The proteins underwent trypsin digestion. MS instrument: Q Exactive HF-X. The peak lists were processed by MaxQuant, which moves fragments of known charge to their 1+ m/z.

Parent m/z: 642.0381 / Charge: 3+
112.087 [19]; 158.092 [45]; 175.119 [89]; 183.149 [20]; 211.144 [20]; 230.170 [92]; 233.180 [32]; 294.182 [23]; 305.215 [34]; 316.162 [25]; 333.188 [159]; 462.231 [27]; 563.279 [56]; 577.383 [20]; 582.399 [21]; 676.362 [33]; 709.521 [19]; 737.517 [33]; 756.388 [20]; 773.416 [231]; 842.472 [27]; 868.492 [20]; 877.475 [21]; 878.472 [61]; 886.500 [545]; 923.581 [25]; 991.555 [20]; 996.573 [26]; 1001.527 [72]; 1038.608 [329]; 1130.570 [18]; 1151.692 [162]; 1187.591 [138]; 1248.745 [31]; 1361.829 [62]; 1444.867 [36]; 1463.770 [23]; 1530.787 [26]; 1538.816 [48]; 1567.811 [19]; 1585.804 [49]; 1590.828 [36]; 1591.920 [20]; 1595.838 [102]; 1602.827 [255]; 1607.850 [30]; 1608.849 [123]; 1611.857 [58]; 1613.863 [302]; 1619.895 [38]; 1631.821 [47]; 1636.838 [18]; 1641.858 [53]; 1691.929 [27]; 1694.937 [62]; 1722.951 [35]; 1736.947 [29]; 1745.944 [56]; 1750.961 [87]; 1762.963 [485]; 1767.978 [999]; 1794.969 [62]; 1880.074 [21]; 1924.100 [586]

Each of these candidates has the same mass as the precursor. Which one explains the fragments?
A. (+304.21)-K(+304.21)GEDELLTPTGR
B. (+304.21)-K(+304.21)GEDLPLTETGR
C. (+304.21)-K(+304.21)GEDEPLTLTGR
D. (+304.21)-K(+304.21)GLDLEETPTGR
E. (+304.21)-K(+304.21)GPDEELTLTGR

The answer is (+304.21)-K(+304.21)GEDLPLTETGR, option B. Matched fragment ions of the b and y series: 10 for A, 17 for B, 10 for C, 6 for D and 6 for E.

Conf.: high
Assigned peaks: y1 = 175.119; y3 = 333.188; y4 = 462.231; y5 = 563.279; y6 = 676.362; y7 = 773.416; y8 = 886.500; y9 = 1001.527; y10 = 1130.570; y11 = 1187.591; b1 = 737.517; b3 = 923.581; b4 = 1038.608; b5 = 1151.692; b6 = 1248.745; b7 = 1361.829; b9 = 1591.920; y1-NH3 = 158.092; y3-NH3 = 316.162; y7-NH3 = 756.388; y8-H2O = 868.492; b8-H2O = 1444.867; a1 = 709.521; prec = 1924.100; immonium R-NH3 = 112.087; whole tag = 305.215